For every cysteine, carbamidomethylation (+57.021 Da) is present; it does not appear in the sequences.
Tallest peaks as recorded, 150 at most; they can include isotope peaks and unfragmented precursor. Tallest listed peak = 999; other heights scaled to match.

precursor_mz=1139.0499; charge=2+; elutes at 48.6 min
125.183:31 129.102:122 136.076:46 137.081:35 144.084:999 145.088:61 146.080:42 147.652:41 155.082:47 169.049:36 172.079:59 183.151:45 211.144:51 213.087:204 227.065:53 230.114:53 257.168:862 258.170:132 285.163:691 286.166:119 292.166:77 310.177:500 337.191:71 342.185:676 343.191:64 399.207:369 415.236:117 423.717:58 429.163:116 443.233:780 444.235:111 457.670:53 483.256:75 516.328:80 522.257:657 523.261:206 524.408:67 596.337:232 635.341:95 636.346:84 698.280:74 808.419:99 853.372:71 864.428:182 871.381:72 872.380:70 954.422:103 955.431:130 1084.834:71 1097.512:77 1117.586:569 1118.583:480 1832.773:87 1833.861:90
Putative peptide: (ac)-MLGTPSEDTWPGVTQLPDYK
Confidence: low, 60%
Peak annotations: y2 (310.177), y4 (522.257), y5 (635.341), y10 (1117.586), y1-H2O (129.102), y2-H2O (292.166), internal-PSED (429.163), internal-PGVTQ (483.256), internal-PGVTQL (596.337), imm(Y) (136.076), y4 isotope (523.261), y10 isotope (1118.583)

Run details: This sample is of Homo sapiens origin. The digesting enzyme was trypsin. Precursor fragmentation: HCD.